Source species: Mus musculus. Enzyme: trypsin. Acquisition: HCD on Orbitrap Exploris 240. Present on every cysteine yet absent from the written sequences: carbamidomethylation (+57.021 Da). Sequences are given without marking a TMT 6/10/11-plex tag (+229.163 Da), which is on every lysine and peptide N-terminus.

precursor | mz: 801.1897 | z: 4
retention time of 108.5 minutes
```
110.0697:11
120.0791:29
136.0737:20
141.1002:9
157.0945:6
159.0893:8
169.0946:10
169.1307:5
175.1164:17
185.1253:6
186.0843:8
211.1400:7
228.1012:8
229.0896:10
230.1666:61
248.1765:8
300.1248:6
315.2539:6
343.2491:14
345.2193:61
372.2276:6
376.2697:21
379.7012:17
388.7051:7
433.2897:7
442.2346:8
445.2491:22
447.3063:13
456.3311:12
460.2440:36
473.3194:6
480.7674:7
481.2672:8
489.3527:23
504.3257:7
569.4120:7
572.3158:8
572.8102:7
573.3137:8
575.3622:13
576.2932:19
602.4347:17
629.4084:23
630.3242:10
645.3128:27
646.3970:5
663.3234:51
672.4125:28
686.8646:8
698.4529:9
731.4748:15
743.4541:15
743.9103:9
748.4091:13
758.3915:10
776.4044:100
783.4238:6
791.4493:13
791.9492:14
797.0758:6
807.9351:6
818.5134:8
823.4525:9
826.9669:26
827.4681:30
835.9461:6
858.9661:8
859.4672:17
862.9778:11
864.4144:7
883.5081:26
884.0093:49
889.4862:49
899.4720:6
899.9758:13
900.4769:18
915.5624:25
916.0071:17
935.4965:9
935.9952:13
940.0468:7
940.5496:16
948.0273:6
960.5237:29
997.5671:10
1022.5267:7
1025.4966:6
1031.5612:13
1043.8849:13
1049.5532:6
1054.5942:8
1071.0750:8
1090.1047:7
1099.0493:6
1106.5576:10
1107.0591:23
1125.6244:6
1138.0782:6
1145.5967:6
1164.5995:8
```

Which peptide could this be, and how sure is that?
NTMSLLAANNLLAGLRGEAM[Oxidation]PSELKL, probability 99%

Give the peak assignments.
b5 776.40, whole tag 230.17, b4 663.32, b6 889.49, y14-CH4SO 2+ M+1 827.47, b7 960.52, b4-H2O 645.31, y14-CH4SO 2+ 826.97, y6 915.56, y2 489.35, b2 445.25, b3 576.29, y3 602.43, y4 731.47, y13-CH4SO 2+ M+1 791.95, a5 748.41, b8 1031.56, y13-CH4SO 2+ 791.45, b5-H2O 758.39, y13 2+ 823.45, y5 818.51, y14 2+ 858.97, b9 1145.60, int(ANN) 300.12